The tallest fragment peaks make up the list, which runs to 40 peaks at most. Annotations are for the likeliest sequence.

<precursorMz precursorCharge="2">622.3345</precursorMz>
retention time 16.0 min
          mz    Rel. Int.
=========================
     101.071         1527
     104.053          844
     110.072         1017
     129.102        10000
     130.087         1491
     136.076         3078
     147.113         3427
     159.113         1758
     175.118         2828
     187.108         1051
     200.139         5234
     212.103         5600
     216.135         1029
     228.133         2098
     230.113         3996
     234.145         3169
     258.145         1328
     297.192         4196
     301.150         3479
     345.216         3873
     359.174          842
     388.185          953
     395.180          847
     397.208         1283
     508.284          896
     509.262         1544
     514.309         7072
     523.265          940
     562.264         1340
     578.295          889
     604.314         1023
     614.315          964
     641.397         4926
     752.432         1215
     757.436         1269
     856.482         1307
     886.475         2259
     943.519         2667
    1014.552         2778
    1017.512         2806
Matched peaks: 147.113 (y1); 345.216 (y3); 641.397 (y6); 856.482 (y8); 943.519 (y9); 1014.552 (y10); 230.113 (b2); 301.150 (b3); 388.185 (b4); 129.102 (y1-H2O); 130.087 (y1-NH3); 752.432 (y7-NH3); 212.103 (b2-H2O); 258.145 (internal-VAS); 297.192 (internal-PAK); 101.071 (imm(Q))
Proposed sequence: [+43.0058]-SVASSQPAKPTK
Probability correct: 99%
Chemical formula: C52H90N16O19; Precursor mass error: -1.9 ppm; Cleavages seen: 6 of 11; Measured neutral mass: 1242.654 Da; Residues the ladder does not order: S1-V2, S5-Q6, P7-K9, P10-T11

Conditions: The sample was obtained from Homo sapiens. Conditions of this sample: material: liver tissue; method: LC-MS/MS, Q Exactive HF. Cleaved with trypsin. MS2 fragmentation method: HCD.